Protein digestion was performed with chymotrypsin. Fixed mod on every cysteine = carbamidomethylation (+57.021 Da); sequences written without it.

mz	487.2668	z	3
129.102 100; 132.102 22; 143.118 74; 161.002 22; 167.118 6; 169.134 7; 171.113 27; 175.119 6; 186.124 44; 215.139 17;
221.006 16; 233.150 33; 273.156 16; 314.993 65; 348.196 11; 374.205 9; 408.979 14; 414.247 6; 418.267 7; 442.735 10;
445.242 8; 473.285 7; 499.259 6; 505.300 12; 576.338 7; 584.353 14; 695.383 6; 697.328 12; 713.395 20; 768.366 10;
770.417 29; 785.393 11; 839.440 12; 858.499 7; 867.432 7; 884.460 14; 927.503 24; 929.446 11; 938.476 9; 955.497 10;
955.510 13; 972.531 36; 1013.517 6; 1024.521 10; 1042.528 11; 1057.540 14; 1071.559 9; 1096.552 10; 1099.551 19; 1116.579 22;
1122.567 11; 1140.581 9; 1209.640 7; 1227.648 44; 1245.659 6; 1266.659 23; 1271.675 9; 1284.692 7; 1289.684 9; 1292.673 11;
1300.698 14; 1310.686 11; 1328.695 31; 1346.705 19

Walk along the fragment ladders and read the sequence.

The precursor sits at m/z 487.2668 with charge 3+, so the neutral mass is 1458.779 Da.

Here is the y series, read from the C-terminus and starting from water plus a proton (19.018):
y1 132.102: +113.084 = L/I
y2 233.150: +101.048 = T
y4 418.267: +185.117 = maybe G + K; order not shown
y5 505.300: +87.033 = S
y6 576.338: +71.038 = A
y ion 1289.684: +713.346 = an unread stretch
Spacing between the final y ion and MH+: 170.10 = maybe A + V, or G + L/I; order not shown

b ions, from the N-terminus, starting at a proton (1.007):
b2 171.113: +170.106 = maybe A + V, or G + L/I; order not shown
b ion 584.353: +413.240 = an unread stretch
b ion 713.395: +129.042 = E
b ion 770.417: +57.022 = G
b ion 884.460: +114.043 = N
b ion 955.497: +71.037 = A
b ion 1042.528: +87.031 = S
b ion 1099.551: +57.023 = G
b ion 1227.648: +128.097 = K
b ion 1328.695: +101.047 = T
From the last b ion to the whole peptide (MH+ - H2O): 113.08 = L/I

The steps fix [170.106 Da][413.240 Da]EGNASGKTL, where a mass stands for residues that they leave open. Mass does not tell L from I, so L stands for either.

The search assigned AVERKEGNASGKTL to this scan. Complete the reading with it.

170.106 = AV (calculated 170.106)
413.240 = ERK (calculated 413.239)
Calculated mass 1458.779 Da; observed 1458.779 Da.

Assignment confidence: firm
What each peak is:
132.102 → y1
233.150 → y2
418.267 → y4
505.300 → y5
576.338 → y6
374.205 → y8(2+)
1289.684 → y12
171.113 → b2
584.353 → b5
713.395 → b6
770.417 → b7
884.460 → b8
442.735 → b8(2+)
955.497 → b9
1042.528 → b10
1099.551 → b11
1227.648 → b12
1328.695 → b13
215.139 → y2-18
1271.675 → y12-18
695.383 → b6-18
348.196 → b6-18(2+)
867.432 → b8-17
938.476 → b9-17
1024.521 → b10-18
1209.640 → b12-18
1310.686 → b13-18
143.118 → a2
927.503 → a9
1071.559 → a11
1300.698 → a13
186.124 → internal-GK
273.156 → internal-SGK
414.247 → internal-ERK